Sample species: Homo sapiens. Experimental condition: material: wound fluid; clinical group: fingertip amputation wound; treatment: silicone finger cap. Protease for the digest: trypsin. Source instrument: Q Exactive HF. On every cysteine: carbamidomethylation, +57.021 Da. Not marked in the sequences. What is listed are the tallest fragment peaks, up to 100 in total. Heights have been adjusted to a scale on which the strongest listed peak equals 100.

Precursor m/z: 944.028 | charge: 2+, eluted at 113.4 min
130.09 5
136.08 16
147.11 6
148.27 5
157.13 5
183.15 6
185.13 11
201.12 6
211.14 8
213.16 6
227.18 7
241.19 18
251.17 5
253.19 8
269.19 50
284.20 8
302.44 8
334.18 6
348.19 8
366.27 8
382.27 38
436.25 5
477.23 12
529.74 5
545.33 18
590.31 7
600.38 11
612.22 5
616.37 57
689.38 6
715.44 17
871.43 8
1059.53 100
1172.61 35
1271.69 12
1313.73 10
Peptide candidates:
1) [Acetyl]-LLIYAVLPTGDVIGDSAK [90%]
Molecular formula: C87H143N19O27 | Calculated monoisotopic mass: 1886.0401 Da | Bonds covered: 10 of 17 | Protein match: Alpha-2-macroglobulin (A2M, P01023) | Position in protein: 540-557 | Taxon: Homo sapiens | Neutral mass: 1886.041 Da
Peaks accounted for: {"130.09": "y1-NH3", "136.08": "imm. Y", "147.11": "y1", "183.15": "int LP-CO", "201.12": "y2-NH3", "211.14": "int LP", "213.16": "int VL", "227.18": "int LI", "241.19": "a2", "251.17": "b2-H2O", "269.19": "b2", "284.20": "int AVL", "334.18": "int YAV", "382.27": "b3", "477.23": "y5", "545.33": "b4", "590.31": "y6", "616.37": "b5", "689.38": "y7", "715.44": "b6", "1059.53": "y11", "1172.61": "y12", "1271.69": "y13"}